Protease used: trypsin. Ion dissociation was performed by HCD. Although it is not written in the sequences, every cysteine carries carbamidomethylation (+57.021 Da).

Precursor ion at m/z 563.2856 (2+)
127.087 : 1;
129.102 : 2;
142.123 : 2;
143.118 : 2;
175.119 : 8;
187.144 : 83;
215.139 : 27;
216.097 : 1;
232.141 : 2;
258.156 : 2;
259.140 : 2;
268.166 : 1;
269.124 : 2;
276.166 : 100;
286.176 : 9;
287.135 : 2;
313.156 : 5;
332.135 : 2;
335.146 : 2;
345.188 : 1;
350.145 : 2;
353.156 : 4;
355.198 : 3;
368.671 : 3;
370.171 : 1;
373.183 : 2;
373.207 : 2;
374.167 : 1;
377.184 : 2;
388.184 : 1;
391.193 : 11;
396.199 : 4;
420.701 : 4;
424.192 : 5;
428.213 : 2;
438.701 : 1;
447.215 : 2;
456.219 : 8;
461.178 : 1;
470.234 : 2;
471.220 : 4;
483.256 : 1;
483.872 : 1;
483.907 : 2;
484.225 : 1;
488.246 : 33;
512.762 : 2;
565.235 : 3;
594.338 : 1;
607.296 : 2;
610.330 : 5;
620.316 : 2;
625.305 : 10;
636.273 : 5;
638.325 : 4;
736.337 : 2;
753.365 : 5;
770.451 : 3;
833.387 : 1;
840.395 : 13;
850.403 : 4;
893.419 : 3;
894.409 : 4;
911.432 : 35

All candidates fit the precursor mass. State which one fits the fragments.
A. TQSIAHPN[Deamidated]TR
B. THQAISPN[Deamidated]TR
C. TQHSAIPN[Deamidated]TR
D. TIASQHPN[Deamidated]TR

Final answer: D, TIASQHPN[Deamidated]TR.

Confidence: 0.99
Annotation: y1 = 175.119, a2 = 187.144, b2 = 215.139, SQ internal = 216.097, y2-H2O = 258.156, y2-NH3 = 259.140, b3-H2O = 268.166, ASQ-H2O internal = 269.124, y2 = 276.166, b3 = 286.176, ASQ internal = 287.135, y5(2+) = 313.156, SQH-H2O internal = 335.146, HPN[Deamidated] internal = 350.145, SQH internal = 353.156, b4-H2O = 355.198, y6-NH3(2+) = 368.671, y3-H2O = 373.183, b4 = 373.207, y3-NH3 = 374.167, y6(2+) = 377.184, y3 = 391.193, y7(2+) = 420.701, ASQH internal = 424.192, y8-H2O(2+) = 447.215, y8(2+) = 456.219, y4-H2O = 470.234, y4-NH3 = 471.220, b5-H2O = 483.256, y4 = 488.246, y9(2+) = 512.762, y5-H2O = 607.296, a6 = 610.330, b6-H2O = 620.316, y5 = 625.305, b6 = 638.325, y6-NH3 = 736.337, y6 = 753.365, y7 = 840.395, b8 = 850.403, y8-H2O = 893.419, y8-NH3 = 894.409, y8 = 911.432